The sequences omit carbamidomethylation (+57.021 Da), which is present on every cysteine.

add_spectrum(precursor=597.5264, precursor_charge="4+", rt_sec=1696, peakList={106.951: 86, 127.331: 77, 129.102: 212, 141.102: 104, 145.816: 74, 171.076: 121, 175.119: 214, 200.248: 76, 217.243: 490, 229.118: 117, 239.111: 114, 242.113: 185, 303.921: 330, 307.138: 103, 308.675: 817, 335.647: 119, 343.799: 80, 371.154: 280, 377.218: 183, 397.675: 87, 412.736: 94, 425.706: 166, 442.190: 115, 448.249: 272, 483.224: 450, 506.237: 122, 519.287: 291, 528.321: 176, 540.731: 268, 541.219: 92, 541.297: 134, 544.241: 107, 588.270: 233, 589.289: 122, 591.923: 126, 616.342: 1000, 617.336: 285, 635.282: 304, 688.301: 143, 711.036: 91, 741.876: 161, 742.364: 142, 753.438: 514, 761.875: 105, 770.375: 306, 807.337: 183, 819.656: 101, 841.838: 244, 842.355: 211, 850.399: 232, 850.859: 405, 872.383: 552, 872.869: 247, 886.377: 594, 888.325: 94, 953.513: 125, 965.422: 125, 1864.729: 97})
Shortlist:
- RGGDTGSGCGPGRPEGDSAPAATTR (fairly high)
Modifications: only the fixed ones
Theoretical neutral mass: 2386.0680 Da
Precursor error: +3.6 ppm
Cleavages seen: 11 of 24
Protein: VCP nuclear cofactor family member 1 (Vcf1, A2A6P4)
Species: Mus musculus
Precursor neutral mass: 2386.076 Da
Residues whose order the peaks leave open: R1-G6, S7-G8, P11-D17
Explained peaks:
- y1, 175.119
- y3, 377.218
- y4, 448.249
- y5, 519.287
- y6, 616.342
- y6^2+, 308.675
- y15^2+, 741.876
- y16^2+, 770.375
- y17^2+, 850.399
- b6, 544.241
- b8, 688.301
- b17^2+, 807.337
- b18^2+, 850.859
- b19^2+, 886.377
- y16-NH3^2+, 761.875
- b7-H2O^2+, 307.138
- b8-H2O^2+, 335.647
- b10-NH3, 888.325
- b18-H2O^2+, 841.838
- b18-NH3^2+, 842.355
- internal DSAP, 371.154

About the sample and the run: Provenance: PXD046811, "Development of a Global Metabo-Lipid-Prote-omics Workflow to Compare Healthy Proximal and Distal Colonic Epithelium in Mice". Biological source: Mus musculus. Sample details: genotype: wild type; health: healthy. Digestion: trypsin. Acquisition: HCD on Q Exactive HF-X.